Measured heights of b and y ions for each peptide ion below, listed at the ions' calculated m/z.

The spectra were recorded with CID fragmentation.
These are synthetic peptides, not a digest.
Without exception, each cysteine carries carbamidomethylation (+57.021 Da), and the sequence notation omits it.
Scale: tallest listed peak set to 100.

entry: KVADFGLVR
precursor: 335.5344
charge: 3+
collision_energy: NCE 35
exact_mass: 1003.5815
m_z: [137.597, 150.108, 175.119, 194.139, 207.621, 222.650, 228.171, 274.187, 281.155, 296.184, 299.208, 309.666, 353.698, 366.208, 387.271, 389.216, 414.235, 415.742, 444.293, 561.303, 591.361, 618.325, 731.409]
intensity: [2.2, 0.1, 9.9, 17.8, 0.2, 30.2, 0.5, 100.0, 6.3, 13.3, 1.5, 50.8, 2.5, 58.6, 55.7, 2.1, 39.2, 17.5, 47.4, 27.8, 0.6, 46.9, 2.2]
label: ["y2^2", "b3^2", "y1", "y3^2", "b4^2", "y4^2", "b2", "y2", "b5^2", "y5^2", "b3", "b6^2", "y6^2", "b7^2", "y3", "y7^2", "b4", "b8^2", "y4", "b5", "y5", "b6", "b7"]

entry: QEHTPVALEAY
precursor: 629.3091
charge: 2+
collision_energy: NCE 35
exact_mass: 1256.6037
m_z: [182.081, 253.118, 258.108, 297.138, 382.161, 382.190, 395.167, 495.245, 496.215, 500.759, 503.254, 538.772, 565.280, 566.282, 593.268, 665.350, 692.336, 762.403, 763.373, 876.457, 1000.510, 1005.500, 1076.537, 1129.552]
intensity: [6.6, 20.4, 3.0, 0.3, 1.5, 1.5, 1.0, 7.7, 4.5, 2.0, 12.4, 100.0, 3.0, 4.5, 6.6, 1.3, 2.7, 3.1, 5.8, 3.4, 1.0, 21.6, 15.8, 0.4]
label: ["y1", "y2", "b2", "b5^2", "y3", "b7^2", "b3", "y4", "b4", "y9^2", "b9^2", "b10^2", "y10^2", "y5", "b5", "y6", "b6", "y7", "b7", "b8", "y9", "b9", "b10", "y10"]

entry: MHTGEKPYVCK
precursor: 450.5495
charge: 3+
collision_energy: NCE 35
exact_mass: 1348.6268
m_z: [136.075, 147.113, 214.092, 269.107, 285.141, 307.143, 333.668, 342.660, 370.154, 391.187, 397.715, 406.212, 427.176, 462.236, 472.718, 490.747, 522.253, 541.271, 556.218, 569.275, 602.268, 609.800, 666.328, 684.313, 794.423, 923.466, 944.429, 980.487, 1043.498, 1081.535]
intensity: [0.1, 1.0, 0.1, 58.1, 0.1, 2.7, 46.0, 1.2, 6.1, 1.7, 5.1, 5.2, 0.9, 0.6, 1.1, 20.6, 1.6, 100.0, 9.1, 6.7, 12.1, 38.2, 33.1, 7.2, 1.9, 0.2, 0.2, 0.7, 0.1, 0.1]
label: ["Imm-Y", "y1", "b4^2", "b2", "y4^2", "y2", "y5^2", "b6^2", "b3", "b7^2", "y6^2", "y3", "b4", "y7^2", "b8^2", "y8^2", "b9^2", "y9^2", "b5", "y4", "b10^2", "y10^2", "y5", "b6", "y6", "y7", "b8", "y8", "b9", "y9"]

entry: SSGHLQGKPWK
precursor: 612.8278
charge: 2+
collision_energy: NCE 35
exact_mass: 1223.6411
m_z: [175.071, 241.622, 308.184, 333.192, 334.162, 369.152, 372.214, 398.209, 430.245, 446.735, 482.236, 497.285, 525.796, 539.775, 558.340, 569.312, 615.361, 667.316, 743.420, 795.411, 856.504, 892.464, 993.563, 1050.584, 1078.543]
intensity: [0.5, 0.2, 5.0, 10.4, 1.6, 26.6, 1.4, 1.1, 100.0, 6.1, 81.7, 35.7, 59.3, 40.1, 12.0, 14.1, 0.8, 14.2, 38.8, 67.5, 40.6, 4.5, 1.0, 3.5, 19.3]
label: ["b2", "b5^2", "y5^2", "y2", "b7^2", "b4", "y6^2", "b8^2", "y3", "b9^2", "b5", "y8^2", "y9^2", "b10^2", "y4", "y10^2", "y5", "b7", "y6", "b8", "y7", "b9", "y8", "y9", "b10"]

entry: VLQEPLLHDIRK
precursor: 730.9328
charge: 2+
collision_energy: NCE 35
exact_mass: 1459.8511
m_z: [213.160, 303.214, 341.218, 391.238, 416.298, 465.774, 470.261, 496.306, 523.287, 531.325, 560.827, 567.314, 579.830, 624.857, 657.880, 668.384, 680.398, 681.399, 781.468, 793.482, 894.552, 930.541, 991.605, 1045.568, 1120.647, 1158.652, 1248.706, 1314.753, 1361.790]
intensity: [2.0, 4.7, 10.8, 0.2, 62.4, 0.2, 15.6, 13.5, 0.6, 16.9, 5.2, 1.3, 0.2, 21.6, 25.0, 32.1, 4.2, 18.7, 12.8, 10.0, 3.9, 13.8, 100.0, 69.6, 21.9, 6.8, 5.5, 0.4, 0.1]
label: ["b2", "y2", "b3", "y6^2", "y3", "b8^2", "b4", "y8^2", "b9^2", "y4", "y9^2", "b5", "b10^2", "y10^2", "b11^2", "y5", "b6", "y11^2", "y6", "b7", "y7", "b8", "y8", "b9", "y9", "b10", "y10", "b11", "y11"]

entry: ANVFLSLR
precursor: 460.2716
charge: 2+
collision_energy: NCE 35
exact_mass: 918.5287
m_z: [175.119, 186.087, 285.156, 288.203, 318.197, 367.732, 375.235, 424.753, 432.224, 488.319, 545.308, 632.340, 635.388, 734.456, 745.424, 848.499]
intensity: [2.5, 31.7, 34.0, 6.5, 0.3, 4.7, 33.1, 3.3, 13.8, 45.9, 15.2, 3.9, 100.0, 39.9, 1.4, 0.5]
label: ["y1", "b2", "b3", "y2", "y5^2", "y6^2", "y3", "y7^2", "b4", "y4", "b5", "b6", "y5", "y6", "b7", "y7"]

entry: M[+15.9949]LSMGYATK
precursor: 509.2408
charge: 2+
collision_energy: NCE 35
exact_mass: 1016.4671
m_z: [147.113, 241.634, 248.160, 261.127, 270.145, 319.198, 335.665, 348.159, 379.181, 435.723, 479.199, 482.261, 536.221, 539.282, 670.323, 699.284, 757.355, 770.321, 870.439, 871.369]
intensity: [0.5, 0.1, 4.0, 27.2, 0.1, 11.2, 0.3, 8.1, 0.9, 0.6, 3.6, 4.7, 1.0, 20.2, 27.3, 2.1, 100.0, 2.6, 4.5, 4.7]
label: ["y1", "y4^2", "y2", "b2", "y5^2", "y3", "y6^2", "b3", "y7^2", "y8^2", "b4", "y4", "b5", "y5", "y6", "b6", "y7", "b7", "y8", "b8"]

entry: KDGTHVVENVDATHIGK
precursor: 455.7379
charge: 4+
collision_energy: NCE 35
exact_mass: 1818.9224
m_z: [147.113, 159.113, 180.424, 204.134, 213.447, 227.642, 244.129, 246.470, 247.801, 270.132, 278.166, 280.824, 301.151, 313.685, 317.218, 318.838, 319.666, 327.498, 360.521, 369.201, 371.198, 394.875, 398.863, 402.198, 420.732, 427.898, 433.722, 454.277, 456.225, 473.584, 477.754, 490.743, 507.267, 526.274, 539.257, 539.606, 540.278, 542.275, 555.325, 558.613, 564.616, 591.809, 597.791, 626.362, 633.310, 638.326, 641.344, 683.833, 709.873, 737.394, 741.389, 752.363, 837.416, 840.457, 866.437, 954.500, 980.480, 1079.548, 1083.543]
intensity: [4.7, 1.3, 0.6, 11.3, 1.4, 11.9, 6.6, 3.1, 10.2, 17.3, 10.4, 0.8, 1.5, 55.3, 16.3, 1.5, 30.2, 2.7, 9.0, 23.9, 31.5, 5.9, 3.6, 2.8, 13.9, 24.2, 23.9, 0.1, 0.5, 8.8, 8.7, 96.0, 3.6, 26.7, 44.4, 44.4, 61.6, 35.4, 30.0, 32.3, 100.0, 94.2, 71.6, 54.5, 14.3, 10.9, 17.9, 2.2, 1.4, 3.8, 49.3, 5.3, 0.9, 2.0, 1.2, 2.5, 1.1, 0.4, 0.5]
label: ["y1", "y3^2", "b5^3", "y2", "b6^3", "y4^2", "b2", "b7^3", "y7^3", "b5^2", "y5^2", "y8^3", "b3", "y6^2", "y3", "y9^3", "b6^2", "b9^3", "b10^3", "b7^2", "y7^2", "y11^3", "b11^3", "b4", "y8^2", "y12^3", "b8^2", "y4", "b13^3", "y13^3", "y9^2", "b9^2", "y14^3", "y15^3", "b5", "b15^3", "b10^2", "y10^2", "y5", "b16^3", "y16^3", "y11^2", "b11^2", "y6", "b12^2", "b6", "y12^2", "b13^2", "y13^2", "b7", "y7", "b14^2", "b16^2", "y8", "b8", "y9", "b9", "b10", "y10"]